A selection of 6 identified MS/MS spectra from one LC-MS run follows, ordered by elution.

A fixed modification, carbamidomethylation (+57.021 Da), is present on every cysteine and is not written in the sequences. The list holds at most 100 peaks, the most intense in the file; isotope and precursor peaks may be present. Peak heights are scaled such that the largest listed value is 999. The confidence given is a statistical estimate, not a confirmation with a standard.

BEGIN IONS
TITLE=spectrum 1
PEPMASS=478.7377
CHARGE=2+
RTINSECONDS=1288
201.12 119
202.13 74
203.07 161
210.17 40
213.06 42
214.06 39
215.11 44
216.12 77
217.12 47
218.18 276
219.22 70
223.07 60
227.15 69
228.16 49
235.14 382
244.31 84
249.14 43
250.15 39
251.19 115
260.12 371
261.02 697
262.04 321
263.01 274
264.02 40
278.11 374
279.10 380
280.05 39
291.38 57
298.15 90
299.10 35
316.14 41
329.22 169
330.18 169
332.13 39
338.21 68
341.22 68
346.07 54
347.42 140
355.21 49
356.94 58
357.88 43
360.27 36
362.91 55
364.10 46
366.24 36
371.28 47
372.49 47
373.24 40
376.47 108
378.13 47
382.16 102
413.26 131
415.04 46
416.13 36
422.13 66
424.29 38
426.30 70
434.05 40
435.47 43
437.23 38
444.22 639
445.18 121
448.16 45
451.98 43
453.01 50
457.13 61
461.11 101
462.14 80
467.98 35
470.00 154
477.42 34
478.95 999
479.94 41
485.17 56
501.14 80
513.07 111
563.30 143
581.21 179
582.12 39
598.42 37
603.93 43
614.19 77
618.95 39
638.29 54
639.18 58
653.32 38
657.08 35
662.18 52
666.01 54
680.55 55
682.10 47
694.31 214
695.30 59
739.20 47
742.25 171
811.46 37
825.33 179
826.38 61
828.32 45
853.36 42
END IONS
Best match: MMLHPEAK
Estimated confidence: 0.99
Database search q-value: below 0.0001; Measured neutral mass: 955.461 Da; Order taken from the database: P5-E6, A7-K8
Fragment annotation:
218.18 → y2
444.22 → y4
581.21 → y5
694.31 → y6
825.33 → y7
413.26 → y7++
513.07 → b4
739.20 → b6
235.14 → a2
485.17 → a4
445.18 → y4 iso1
582.12 → y5 iso1
695.30 → y6 iso1
826.38 → y7 iso1

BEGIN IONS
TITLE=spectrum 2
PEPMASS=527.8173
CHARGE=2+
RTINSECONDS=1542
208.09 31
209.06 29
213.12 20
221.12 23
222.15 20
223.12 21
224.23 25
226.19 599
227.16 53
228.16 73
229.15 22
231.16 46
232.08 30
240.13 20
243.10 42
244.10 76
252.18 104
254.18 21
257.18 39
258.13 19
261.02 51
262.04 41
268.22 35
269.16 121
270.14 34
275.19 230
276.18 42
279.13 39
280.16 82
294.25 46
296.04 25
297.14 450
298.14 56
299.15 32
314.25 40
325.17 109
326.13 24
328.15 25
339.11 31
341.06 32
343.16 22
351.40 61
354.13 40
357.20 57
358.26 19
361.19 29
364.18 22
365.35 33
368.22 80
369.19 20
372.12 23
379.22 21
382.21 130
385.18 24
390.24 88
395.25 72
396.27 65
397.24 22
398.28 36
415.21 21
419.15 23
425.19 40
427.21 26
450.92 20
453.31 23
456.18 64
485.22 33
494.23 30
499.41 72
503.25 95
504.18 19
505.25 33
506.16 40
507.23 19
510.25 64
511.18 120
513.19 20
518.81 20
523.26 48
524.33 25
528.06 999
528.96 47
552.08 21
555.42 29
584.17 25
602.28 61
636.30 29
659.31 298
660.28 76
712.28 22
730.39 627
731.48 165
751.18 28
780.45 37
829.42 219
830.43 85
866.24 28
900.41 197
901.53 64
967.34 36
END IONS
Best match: GPAVAGVLDKK
Estimated confidence: 0.99
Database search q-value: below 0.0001; Measured neutral mass: 1053.620 Da; Order taken from the database: none
Fragment annotation:
275.19 → y2
390.24 → y3
503.25 → y4
602.28 → y5
659.31 → y6
730.39 → y7
829.42 → y8
900.41 → y9
499.41 → y10++
226.19 → b3
325.17 → b4
453.31 → b6
780.45 → b9
257.18 → y2-H2O
208.09 → b3-H2O
297.14 → a4
368.22 → a5
504.18 → y4 iso1
660.28 → y6 iso1
731.48 → y7 iso1
830.43 → y8 iso1
901.53 → y9 iso1

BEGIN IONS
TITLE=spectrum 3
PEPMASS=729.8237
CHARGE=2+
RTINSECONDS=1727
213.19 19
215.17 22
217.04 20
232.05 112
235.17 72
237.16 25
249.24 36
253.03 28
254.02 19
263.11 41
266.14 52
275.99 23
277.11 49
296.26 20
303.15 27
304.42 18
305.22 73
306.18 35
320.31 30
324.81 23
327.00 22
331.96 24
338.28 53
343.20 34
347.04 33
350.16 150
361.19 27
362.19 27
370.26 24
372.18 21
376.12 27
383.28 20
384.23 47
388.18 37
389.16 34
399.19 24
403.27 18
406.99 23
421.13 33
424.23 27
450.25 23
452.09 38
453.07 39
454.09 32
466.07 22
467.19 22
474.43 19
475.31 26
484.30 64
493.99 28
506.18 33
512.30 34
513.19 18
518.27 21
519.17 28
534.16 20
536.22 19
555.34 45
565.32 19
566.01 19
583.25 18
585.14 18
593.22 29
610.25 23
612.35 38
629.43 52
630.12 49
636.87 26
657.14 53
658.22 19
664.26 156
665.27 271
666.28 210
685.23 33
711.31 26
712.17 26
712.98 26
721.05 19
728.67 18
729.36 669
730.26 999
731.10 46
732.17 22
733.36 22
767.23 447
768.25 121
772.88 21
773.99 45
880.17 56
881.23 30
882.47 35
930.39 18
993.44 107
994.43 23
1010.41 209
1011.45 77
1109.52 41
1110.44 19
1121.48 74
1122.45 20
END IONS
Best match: GEYVGADPWHDGR
Estimated confidence: 0.98
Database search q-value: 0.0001; Measured neutral mass: 1457.633 Da; Order taken from the database: G1-Y3, P8-W9, G12-R13
Fragment annotation:
232.05 → y2
347.04 → y3
484.30 → y4
767.23 → y6
384.23 → y6++
882.47 → y7
1010.41 → y9
1109.52 → y10
555.34 → y10++
350.16 → b3
506.18 → b5
993.44 → y9-NH3
421.13 → a4
768.25 → y6 iso1
994.43 → y9-NH3 iso1
1011.45 → y9 iso1
1110.44 → y10 iso1

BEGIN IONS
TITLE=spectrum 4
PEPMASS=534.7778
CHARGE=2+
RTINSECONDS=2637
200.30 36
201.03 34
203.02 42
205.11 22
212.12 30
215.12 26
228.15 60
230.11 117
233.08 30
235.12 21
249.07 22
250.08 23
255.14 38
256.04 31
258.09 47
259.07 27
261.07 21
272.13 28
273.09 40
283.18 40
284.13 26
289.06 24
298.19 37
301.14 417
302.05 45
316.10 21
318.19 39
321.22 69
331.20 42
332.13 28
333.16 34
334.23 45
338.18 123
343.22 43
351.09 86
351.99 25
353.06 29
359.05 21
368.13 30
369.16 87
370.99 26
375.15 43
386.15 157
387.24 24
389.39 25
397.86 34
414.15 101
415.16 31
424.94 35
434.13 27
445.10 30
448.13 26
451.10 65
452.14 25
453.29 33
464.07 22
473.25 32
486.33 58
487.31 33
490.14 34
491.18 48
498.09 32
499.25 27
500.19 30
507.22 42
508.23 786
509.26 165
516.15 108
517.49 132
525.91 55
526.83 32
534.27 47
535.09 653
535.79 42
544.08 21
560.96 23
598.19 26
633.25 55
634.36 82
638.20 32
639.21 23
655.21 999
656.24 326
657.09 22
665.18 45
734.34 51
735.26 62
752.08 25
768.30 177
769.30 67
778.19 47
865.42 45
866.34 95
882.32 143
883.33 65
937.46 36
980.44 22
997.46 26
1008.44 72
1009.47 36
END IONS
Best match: ADNLFGLYR
Estimated confidence: 0.99
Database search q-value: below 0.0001; Measured neutral mass: 1067.541 Da; Order taken from the database: Y8-R9
Fragment annotation:
338.18 → y2
451.10 → y3
508.23 → y4
655.21 → y5
768.30 → y6
882.32 → y7
997.46 → y8
301.14 → b3
414.15 → b4
273.09 → a3
386.15 → a4
866.34 → a8
415.16 → b4 iso1
452.14 → y3 iso1
509.26 → y4 iso1
656.24 → y5 iso1
769.30 → y6 iso1
883.33 → y7 iso1

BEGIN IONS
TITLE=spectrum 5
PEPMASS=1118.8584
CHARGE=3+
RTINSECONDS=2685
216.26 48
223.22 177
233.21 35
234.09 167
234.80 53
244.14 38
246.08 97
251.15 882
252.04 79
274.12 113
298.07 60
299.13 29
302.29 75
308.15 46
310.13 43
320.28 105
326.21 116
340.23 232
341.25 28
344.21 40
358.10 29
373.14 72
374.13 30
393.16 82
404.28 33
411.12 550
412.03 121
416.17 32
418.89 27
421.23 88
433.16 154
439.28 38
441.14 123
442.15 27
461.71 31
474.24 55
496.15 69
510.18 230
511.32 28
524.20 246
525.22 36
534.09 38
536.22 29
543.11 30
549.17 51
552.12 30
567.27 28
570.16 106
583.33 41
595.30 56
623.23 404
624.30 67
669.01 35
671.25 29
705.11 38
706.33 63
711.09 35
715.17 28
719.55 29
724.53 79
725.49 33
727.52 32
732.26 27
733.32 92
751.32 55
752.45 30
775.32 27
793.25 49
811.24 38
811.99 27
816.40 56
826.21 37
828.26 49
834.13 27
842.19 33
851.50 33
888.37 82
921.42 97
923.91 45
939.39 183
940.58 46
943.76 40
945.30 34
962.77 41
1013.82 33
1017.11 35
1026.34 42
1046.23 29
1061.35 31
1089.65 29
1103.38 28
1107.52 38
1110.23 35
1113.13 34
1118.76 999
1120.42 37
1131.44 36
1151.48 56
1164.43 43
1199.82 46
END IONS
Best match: LHCIVTSQPLDDEYTQYCNEHQIGIHLA
Estimated confidence: 0.99
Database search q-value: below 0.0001; Measured neutral mass: 3353.553 Da; Order taken from the database: L1-H2, V5-T6, P9-E13, Y14-E20, Q22-I23, G24-I25, H26-A28
Fragment annotation:
340.23 → y3
510.18 → y5
751.32 → y7
888.37 → y8
923.91 → y15++
251.15 → b2
411.12 → b3
524.20 → b4
724.53 → b6
811.24 → b7
939.39 → b8
733.32 → y7-H2O
393.16 → b3-H2O
706.33 → b6-H2O
921.42 → b8-H2O
223.22 → a2
623.23 → y6 or b5
412.03 → b3 iso1
511.32 → y5 iso1
525.22 → b4 iso1
725.49 → b6 iso1
752.45 → y7 iso1
940.58 → b8 iso1

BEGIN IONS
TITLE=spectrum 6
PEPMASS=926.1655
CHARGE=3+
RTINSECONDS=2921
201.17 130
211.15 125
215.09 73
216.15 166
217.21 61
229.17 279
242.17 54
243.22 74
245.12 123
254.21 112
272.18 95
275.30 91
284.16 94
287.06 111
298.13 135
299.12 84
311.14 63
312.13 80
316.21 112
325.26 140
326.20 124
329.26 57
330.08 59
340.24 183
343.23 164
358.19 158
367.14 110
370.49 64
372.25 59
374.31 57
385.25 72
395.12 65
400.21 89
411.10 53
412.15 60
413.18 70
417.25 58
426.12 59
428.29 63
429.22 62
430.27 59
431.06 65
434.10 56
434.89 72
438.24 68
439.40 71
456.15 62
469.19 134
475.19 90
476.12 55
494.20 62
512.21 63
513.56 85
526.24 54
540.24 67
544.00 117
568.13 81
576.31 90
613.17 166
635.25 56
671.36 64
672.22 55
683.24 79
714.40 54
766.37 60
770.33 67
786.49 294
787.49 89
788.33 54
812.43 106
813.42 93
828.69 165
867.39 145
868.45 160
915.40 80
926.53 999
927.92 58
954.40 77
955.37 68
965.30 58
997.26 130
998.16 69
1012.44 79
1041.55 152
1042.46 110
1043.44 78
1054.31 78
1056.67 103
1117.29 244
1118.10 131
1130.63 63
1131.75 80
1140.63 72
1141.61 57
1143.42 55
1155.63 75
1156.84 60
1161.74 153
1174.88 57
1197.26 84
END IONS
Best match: LGLTASQISQALM[Oxidation]SQTSQEPLTTVKK
Estimated confidence: 0.99
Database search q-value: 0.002; Measured neutral mass: 2775.475 Da; Order taken from the database: L1-L3, S6-Q7, S9-T16, P20-L21
Fragment annotation:
275.30 → y2
374.31 → y3
475.19 → y4
576.31 → y5
786.49 → y7
915.40 → y8
1130.63 → y10
997.26 → y18++
284.16 → b3
385.25 → b4
456.15 → b5
671.36 → b7
867.39 → b17++
438.24 → b5-H2O
766.37 → b8-H2O
787.49 → y7 iso1

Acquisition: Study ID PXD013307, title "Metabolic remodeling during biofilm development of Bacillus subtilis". The sample analysed here came from Bacillus subtilis subsp. subtilis NCIB 3610 = ATCC 6051 = DSM 10. The enzyme used for digestion was trypsin. Fragmented using HCD. Fragment tolerance: 0.5 m/z.